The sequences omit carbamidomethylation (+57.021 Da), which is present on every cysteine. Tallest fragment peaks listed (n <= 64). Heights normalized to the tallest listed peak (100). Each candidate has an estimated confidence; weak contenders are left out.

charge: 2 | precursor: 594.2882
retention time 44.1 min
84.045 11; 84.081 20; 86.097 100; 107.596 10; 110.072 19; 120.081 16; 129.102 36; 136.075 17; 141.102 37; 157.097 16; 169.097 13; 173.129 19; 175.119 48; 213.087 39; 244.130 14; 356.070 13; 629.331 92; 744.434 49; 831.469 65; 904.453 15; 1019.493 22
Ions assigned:
* 175.119 = y1 +R
* 629.331 = y5
* 904.453 = y7 +FQ
* 1019.493 = y8 +D
* 169.097 = b2 +AP
* 141.102 = a2
* 213.087 = internal-PD
* 84.045 = imm E-H2O
* 86.097 = imm L/I
* 120.081 = imm F
Assignment: APDFQPDLER
Reliability: 90%
Could also be: none
Chemical formula: C52H78N14O18
Theoretical neutral mass: 1186.5619 Da
Explained intensity: 58%
Stretches of unproven order: A1-P2, F4-Q5, P6-E9

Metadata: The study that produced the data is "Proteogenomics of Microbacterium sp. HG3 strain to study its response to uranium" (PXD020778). Organism of origin: Microbacterium sp. Sample details: strain: HG3. Proteins were digested with trypsin. Data were collected on Q Exactive HF.